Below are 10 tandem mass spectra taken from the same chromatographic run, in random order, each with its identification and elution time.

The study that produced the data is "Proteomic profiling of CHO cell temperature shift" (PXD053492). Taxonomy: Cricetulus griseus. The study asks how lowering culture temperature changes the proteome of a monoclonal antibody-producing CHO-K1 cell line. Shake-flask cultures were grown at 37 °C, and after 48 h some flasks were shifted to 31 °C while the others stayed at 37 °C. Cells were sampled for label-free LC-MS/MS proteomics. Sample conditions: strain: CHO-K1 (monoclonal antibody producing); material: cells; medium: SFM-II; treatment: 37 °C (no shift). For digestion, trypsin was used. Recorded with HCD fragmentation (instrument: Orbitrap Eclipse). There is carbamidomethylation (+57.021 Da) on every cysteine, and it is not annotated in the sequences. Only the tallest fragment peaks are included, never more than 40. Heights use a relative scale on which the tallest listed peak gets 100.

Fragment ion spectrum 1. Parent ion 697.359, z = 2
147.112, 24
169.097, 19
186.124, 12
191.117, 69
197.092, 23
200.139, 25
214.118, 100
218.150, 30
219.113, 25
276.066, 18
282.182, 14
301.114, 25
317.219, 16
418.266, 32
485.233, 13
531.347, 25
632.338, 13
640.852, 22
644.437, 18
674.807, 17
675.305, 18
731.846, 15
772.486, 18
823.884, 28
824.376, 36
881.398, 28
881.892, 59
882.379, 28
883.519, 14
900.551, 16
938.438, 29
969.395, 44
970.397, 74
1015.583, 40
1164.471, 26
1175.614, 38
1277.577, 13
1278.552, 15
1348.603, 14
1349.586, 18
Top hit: AFCDQQLLTVAK (secure, 99%)
Ions assigned:
147.11 → y1
191.12 → a2
200.14 → y2-H2O
218.15 → y2
219.11 → b2
317.22 → y3
418.27 → y4
485.23 → int(DQQL)
531.35 → y5
644.44 → y6
772.49 → y7
883.52 → y8-NH3
900.55 → y8
1015.58 → y9
1175.61 → y10
Retention time: 77.3 min

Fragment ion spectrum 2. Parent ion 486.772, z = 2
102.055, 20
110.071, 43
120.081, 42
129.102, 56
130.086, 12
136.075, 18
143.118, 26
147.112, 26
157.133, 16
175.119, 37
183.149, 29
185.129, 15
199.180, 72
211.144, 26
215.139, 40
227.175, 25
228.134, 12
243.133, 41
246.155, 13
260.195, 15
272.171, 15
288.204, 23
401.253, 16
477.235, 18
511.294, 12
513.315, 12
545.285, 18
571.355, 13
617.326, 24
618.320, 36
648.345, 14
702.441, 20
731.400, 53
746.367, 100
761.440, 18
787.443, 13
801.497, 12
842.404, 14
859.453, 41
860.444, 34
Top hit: ILEEIEAR (probable, 95%)
Ions assigned:
102.06 → imm. E
175.12 → y1
199.18 → a2
227.18 → b2
246.16 → y2
617.33 → y5
746.37 → y6
859.45 → y7
Retention time: 57.4 min

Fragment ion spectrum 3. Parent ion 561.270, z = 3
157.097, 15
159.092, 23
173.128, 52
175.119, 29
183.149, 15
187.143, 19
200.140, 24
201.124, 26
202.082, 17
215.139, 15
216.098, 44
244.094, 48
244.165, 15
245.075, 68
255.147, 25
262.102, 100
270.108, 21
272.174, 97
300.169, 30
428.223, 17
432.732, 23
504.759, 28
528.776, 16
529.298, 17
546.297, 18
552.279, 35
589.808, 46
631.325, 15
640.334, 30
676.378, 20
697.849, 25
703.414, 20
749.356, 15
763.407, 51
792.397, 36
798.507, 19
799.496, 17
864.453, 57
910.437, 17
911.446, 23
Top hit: EGTDTSNITSFEKPR (secure, 99%)
Ions assigned:
175.12 → y1
255.15 → y2-NH3
270.11 → b3-H2O
272.17 → y2
432.73 → y7++
546.30 → y9++
589.81 → y10++
631.33 → y11-H2O++
640.33 → y11++
676.38 → y5
697.85 → y12++
763.41 → y6
864.45 → y7
Retention time: 50.9 min

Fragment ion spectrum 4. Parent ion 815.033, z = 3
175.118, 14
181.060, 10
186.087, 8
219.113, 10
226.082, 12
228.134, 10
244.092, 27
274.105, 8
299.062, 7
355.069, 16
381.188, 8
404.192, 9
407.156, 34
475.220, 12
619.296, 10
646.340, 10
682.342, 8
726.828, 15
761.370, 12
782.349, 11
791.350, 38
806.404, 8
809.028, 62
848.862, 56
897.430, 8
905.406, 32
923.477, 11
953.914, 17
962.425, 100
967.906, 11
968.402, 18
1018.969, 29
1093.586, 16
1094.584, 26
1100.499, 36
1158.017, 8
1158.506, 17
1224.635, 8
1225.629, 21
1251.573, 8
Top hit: QDYINLDESEAAAFDDEWRR (secure, 99%)
Ions assigned:
175.12 → y1
226.08 → b2-H2O
228.13 → int(IN)
244.09 → b2
381.19 → y5++
407.16 → b3
646.34 → y4
726.83 → y12++
761.37 → y5
782.35 → y13-H2O++
791.35 → y13++
809.03 → prec-H2O+++
848.86 → y14++
905.41 → y15++
953.91 → y16-NH3++
962.43 → y16++
1018.97 → y17++
1100.50 → y18++
1158.02 → y19++
Likely also present: FAGQMGIQLFETSAK (2+), giving b2 219.11, b4 404.19, y6 682.34, y8 923.48, y10 1093.59, y11 1224.64
Retention time: 98.7 min

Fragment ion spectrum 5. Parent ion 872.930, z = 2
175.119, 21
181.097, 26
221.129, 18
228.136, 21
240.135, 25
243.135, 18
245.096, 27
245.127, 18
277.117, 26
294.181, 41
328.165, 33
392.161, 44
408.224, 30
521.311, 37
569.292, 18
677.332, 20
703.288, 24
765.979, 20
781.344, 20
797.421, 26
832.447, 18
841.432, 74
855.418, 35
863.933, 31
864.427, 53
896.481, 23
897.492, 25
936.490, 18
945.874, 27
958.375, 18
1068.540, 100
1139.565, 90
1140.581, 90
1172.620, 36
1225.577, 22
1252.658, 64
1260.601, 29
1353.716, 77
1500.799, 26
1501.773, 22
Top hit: M(ox)PFTLAGDVFELNFK (secure, 99%)
Ions assigned:
181.10 → b2-CH4SO
228.14 → int(LN)
243.14 → int(EL)
245.10 → b2
245.13 → int(PF)
277.12 → int(FE)
294.18 → y2
328.17 → b3-CH4SO
392.16 → b3
408.22 → y3
521.31 → y4
677.33 → b6
797.42 → y6
863.93 → prec-H2O++
864.43 → prec-NH3++
896.48 → y7
897.49 → y7 isotope
1068.54 → y9
1139.57 → y10
1252.66 → y11
1353.72 → y12
1500.80 → y13
Retention time: 124.3 min

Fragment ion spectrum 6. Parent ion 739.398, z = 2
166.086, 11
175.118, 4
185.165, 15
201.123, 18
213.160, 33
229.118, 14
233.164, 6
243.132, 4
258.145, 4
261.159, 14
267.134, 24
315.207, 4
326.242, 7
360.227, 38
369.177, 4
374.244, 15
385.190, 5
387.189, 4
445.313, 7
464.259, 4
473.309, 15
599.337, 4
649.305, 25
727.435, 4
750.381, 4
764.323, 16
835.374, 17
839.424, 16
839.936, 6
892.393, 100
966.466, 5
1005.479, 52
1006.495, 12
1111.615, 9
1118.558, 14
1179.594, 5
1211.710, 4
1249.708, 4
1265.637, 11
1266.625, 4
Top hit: VLFLLGADGGCVTR (probable, 90%)
Ions assigned:
175.12 → y1
185.17 → a2
201.12 → int(VT)
213.16 → b2
233.16 → int(LF-CO)
261.16 → int(LF)
360.23 → b3
374.24 → int(LFL)
445.31 → a4
473.31 → b4
649.31 → y6
764.32 → y7
835.37 → y8
892.39 → y9
1005.48 → y10
1118.56 → y11
1265.64 → y12
Retention time: 98.9 min

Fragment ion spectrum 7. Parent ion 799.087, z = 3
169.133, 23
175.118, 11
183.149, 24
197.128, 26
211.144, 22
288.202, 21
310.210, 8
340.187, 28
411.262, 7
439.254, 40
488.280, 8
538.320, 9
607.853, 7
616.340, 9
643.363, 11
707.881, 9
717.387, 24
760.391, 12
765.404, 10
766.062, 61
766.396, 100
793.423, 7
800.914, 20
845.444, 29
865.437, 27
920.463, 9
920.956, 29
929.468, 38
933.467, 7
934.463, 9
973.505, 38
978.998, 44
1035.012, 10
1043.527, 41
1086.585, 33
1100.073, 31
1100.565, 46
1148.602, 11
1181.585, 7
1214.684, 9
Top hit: VPLEVQEADEAKLQQTQAELR (secure, 99%)
Ions assigned:
169.13 → a2
175.12 → y1
183.15 → int(PL-CO)
197.13 → b2
211.14 → int(PL)
288.20 → y2
310.21 → b3
340.19 → int(PLE)
411.26 → a4
439.25 → b4
488.28 → y4
538.32 → b5
607.85 → y10++
616.34 → y5
643.36 → y11++
707.88 → y12++
717.39 → y6
765.40 → y13++
766.06 → y20+++
766.40 → y20+++ isotope
800.91 → y14++
845.44 → y7
865.44 → y15++
920.46 → y16-H2O++
920.96 → y16-NH3++
929.47 → y16++
973.51 → y8
979.00 → y17++
1035.01 → y18-NH3++
1043.53 → y18++
1086.59 → y9
1100.07 → y19++
1100.57 → y19++ isotope
1148.60 → y20++
1214.68 → y10
Retention time: 74.7 min

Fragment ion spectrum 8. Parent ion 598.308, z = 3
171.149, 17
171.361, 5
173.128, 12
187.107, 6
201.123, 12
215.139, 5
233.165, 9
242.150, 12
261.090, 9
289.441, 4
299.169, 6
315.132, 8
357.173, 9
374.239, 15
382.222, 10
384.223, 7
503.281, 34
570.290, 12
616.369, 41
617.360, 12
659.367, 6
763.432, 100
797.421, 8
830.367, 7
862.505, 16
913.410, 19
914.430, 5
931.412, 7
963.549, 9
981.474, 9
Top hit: AAIQGEMETVFLENLK (secure, 99%)
Ions assigned:
173.13 → int(TV-CO)
201.12 → int(TV)
242.15 → int(IQ)
261.09 → int(EM)
299.17 → int(IQG)
315.13 → int(QGE)
374.24 → y3
382.22 → y6++
384.22 → b4
503.28 → y4
570.29 → b6
616.37 → y5
763.43 → y6
830.37 → b8
862.51 → y7
913.41 → b9-H2O
931.41 → b9
963.55 → y8
Retention time: 112.3 min

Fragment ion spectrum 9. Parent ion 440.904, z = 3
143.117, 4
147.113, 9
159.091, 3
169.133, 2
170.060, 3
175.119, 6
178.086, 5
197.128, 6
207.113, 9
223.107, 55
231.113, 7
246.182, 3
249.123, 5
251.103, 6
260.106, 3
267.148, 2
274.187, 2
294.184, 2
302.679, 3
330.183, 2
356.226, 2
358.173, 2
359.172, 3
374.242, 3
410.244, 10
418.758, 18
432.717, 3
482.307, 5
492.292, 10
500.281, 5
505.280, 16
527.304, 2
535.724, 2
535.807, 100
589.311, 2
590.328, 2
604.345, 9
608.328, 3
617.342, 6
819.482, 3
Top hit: SYSFPTRPIPR (secure, 99%)
Ions assigned:
175.12 → y1
223.11 → a2
251.10 → b2
410.24 → y7-NH3++
418.76 → y7++
482.31 → y4
492.29 → y8++
535.81 → y9++
608.33 → y10-H2O++
617.34 → y10++
819.48 → y7-NH3
Retention time: 56.3 min

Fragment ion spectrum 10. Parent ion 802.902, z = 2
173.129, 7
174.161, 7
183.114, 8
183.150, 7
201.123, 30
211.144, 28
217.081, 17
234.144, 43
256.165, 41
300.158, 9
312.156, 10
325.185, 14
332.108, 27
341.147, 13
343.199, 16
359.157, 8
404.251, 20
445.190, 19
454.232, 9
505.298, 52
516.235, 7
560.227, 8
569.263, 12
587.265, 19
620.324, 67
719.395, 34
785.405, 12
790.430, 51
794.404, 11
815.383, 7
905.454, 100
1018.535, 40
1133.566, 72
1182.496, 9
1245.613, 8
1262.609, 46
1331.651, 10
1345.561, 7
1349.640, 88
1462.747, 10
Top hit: AALSEDLDAVDTGISK (secure, 99%)
Ions assigned:
173.13 → int(LS-CO)
183.11 → int(LS-H2O)
201.12 → int(LS)
217.08 → int(SE)
234.14 → y2
256.17 → b3
300.16 → int(LDA)
325.19 → b4-H2O
332.11 → int(SED)
343.20 → b4
404.25 → y4
445.19 → int(LSED)
454.23 → b5-H2O
505.30 → y5
569.26 → b6-H2O
587.27 → b6
620.32 → y6
719.40 → y7
790.43 → y8
815.38 → b8
905.45 → y9
1018.54 → y10
1133.57 → y11
1262.61 → y12
1349.64 → y13
Retention time: 81.2 min